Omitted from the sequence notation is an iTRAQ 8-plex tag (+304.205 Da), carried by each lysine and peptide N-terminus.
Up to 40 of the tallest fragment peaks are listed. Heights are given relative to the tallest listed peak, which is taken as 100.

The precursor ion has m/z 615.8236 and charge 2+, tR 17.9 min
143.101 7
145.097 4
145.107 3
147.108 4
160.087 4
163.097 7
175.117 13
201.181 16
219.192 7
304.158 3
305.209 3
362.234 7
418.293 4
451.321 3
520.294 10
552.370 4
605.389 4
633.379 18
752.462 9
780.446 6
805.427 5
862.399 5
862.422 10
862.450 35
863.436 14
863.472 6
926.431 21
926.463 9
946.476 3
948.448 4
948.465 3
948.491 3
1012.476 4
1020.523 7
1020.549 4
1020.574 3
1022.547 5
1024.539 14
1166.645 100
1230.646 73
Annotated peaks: y1 +R 175.117, y2 +E 304.158, b1 +G 362.234, b3 +SA 520.294, b4 +L 633.379, b5 +F 780.446, a4 605.389, intact tag 305.209
Best hit: GSALFM[Oxidation]ER
How sure: good, 90%
Molecular formula: C46[13C]7H87N14[15N]O16S
Calculated monoisotopic mass: 1229.6381 Da
Mass error: -4.4 ppm
Backbone bonds with an ion: 6 of 7
Measured neutral mass: 1229.633 Da
Residues the ladder does not order: S2-A3

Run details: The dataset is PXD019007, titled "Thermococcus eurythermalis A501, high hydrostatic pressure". Taxonomy: Thermococcus eurythermalis. Quantitative proteomics of the hyperthermophilic, piezophilic archaeon Thermococcus eurythermalis A501 under extreme stresses, here high hydrostatic pressure. Cells grown at 40 MPa (at 85°C and 95°C) were compared with the optimal condition (85°C, pH 7, 2.3% NaCl, 10 MPa), using quadruplicate cultures and 8-plex iTRAQ labelling. Conditions of this sample: strain: A501; material: cells; medium: Thermococcales rich medium; genome: CP008887-CP008888. The proteins had been digested by trypsin. Which instrument? TripleTOF 5600.